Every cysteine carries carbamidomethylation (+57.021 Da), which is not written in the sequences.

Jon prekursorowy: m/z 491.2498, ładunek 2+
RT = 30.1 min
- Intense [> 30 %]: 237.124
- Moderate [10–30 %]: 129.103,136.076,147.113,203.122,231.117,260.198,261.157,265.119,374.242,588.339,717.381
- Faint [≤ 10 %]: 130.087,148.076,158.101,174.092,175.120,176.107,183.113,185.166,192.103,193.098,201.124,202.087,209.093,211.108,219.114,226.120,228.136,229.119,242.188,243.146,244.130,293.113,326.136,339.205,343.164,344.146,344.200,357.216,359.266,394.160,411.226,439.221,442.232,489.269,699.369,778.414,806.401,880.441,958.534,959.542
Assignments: 147.113 y1; 261.157 y2; 374.242 y3; 489.269 y4; 588.339 y5; 717.381 y6; 880.441 y7; 265.119 b2; 394.160 b3; 129.103 y1-H2O; 130.087 y1-NH3; 243.146 y2-H2O; 244.130 y2-NH3; 357.216 y3-NH3; 699.369 y6-H2O; 237.124 a2; 201.124 int. EV-CO; 211.108 int. EV-H2O; 228.136 int. LN; 229.119 int. EV; 293.113 int. YE; 326.136 int. EVD-H2O; 343.164 int. DLN; 344.146 int. EVD; 442.232 int. VDLN; 136.076 immonium Y
Best hit: TYEVDLNK
How sure: 0.99
Calculated mass: 980.4815 Da; Share of listed intensity explained: 69%; Cleavages seen: 7 of 7; From protein: Succinate dehydrogenase [ubiquinone] iron-sulfur subunit, mitochondrial (SDHB, P21912); Neutral mass: 980.485 Da

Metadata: Sample: Homo sapiens. These are HCD spectra.